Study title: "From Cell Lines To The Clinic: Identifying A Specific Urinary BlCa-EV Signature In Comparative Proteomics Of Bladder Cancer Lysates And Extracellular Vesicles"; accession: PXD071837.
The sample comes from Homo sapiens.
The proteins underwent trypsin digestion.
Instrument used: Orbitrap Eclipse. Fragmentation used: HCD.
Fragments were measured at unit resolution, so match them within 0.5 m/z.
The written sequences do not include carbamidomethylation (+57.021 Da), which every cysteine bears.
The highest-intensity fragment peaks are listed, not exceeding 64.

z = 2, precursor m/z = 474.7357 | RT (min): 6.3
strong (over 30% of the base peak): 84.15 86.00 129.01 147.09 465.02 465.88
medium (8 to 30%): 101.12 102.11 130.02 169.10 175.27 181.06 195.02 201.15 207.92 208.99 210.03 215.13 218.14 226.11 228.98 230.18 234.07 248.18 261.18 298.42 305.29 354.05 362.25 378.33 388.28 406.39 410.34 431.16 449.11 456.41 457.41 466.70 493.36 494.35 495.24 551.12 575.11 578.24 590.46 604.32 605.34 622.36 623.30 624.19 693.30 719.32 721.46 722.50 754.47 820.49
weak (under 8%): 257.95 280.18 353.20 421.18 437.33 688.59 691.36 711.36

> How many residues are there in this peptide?
Number of residues: 8.

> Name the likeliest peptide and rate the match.
QEIESTNK
Confidence in the match: 99%
Other candidates: none

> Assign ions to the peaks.
86.00	Imm-L/I
101.12	a1
129.01	y1-H2O
147.09	y1
257.95	b2
261.18	y2
353.20	b3-H2O
354.05	b3-NH3
362.25	y3
449.11	y4
578.24	y5
688.59	b6
691.36	y6
820.49	y7

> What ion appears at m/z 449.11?
The signal at m/z 449.11 corresponds to y4, namely the last 4 residues (STNK), charge 1+.

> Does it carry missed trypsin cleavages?
Zero.